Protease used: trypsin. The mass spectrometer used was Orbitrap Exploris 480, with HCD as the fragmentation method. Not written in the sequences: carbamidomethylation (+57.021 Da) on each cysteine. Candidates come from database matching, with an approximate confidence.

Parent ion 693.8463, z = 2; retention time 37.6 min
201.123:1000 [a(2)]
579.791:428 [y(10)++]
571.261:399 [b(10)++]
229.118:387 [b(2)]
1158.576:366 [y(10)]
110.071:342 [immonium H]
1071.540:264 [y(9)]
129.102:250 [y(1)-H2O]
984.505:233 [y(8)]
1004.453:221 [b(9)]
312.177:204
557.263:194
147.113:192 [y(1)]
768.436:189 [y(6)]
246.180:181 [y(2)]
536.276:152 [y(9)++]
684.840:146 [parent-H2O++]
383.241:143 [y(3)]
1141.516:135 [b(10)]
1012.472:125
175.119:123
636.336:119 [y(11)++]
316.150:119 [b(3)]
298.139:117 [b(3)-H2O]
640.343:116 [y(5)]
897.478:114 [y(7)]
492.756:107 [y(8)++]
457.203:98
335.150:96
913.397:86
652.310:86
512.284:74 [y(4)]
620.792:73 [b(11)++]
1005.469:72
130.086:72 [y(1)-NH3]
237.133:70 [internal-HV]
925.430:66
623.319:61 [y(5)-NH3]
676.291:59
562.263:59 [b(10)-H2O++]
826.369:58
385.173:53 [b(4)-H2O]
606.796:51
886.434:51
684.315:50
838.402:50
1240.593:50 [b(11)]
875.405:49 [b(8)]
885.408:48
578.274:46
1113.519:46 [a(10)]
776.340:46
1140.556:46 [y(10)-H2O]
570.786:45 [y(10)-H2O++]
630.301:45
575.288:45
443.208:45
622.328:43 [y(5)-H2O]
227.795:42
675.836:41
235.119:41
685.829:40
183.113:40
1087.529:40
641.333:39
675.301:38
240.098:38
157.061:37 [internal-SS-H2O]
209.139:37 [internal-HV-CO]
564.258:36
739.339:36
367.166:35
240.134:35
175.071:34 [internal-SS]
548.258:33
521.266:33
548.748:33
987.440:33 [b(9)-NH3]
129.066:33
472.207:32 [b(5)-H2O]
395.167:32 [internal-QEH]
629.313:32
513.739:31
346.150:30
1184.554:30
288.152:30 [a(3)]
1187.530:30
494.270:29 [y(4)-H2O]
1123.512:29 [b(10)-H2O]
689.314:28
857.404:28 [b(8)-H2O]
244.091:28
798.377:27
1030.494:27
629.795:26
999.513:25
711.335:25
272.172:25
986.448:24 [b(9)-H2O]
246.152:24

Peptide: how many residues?
Its length is 12 residues.

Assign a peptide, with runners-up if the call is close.
DLSSSEKQEHVK, probability 0.99

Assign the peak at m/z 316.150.
m/z 316.150 is due to b(3), that is, the first 3 residues (DLS), charge 1+.

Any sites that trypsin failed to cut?
The peptide has 1, after K7.

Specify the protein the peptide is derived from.
Dynactin subunit 1 (Dctn1, O08788), residues 379 to 390.

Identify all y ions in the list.
y1, y2, y3, y4, y5, y6, y7, y8, y9, y10 and y11.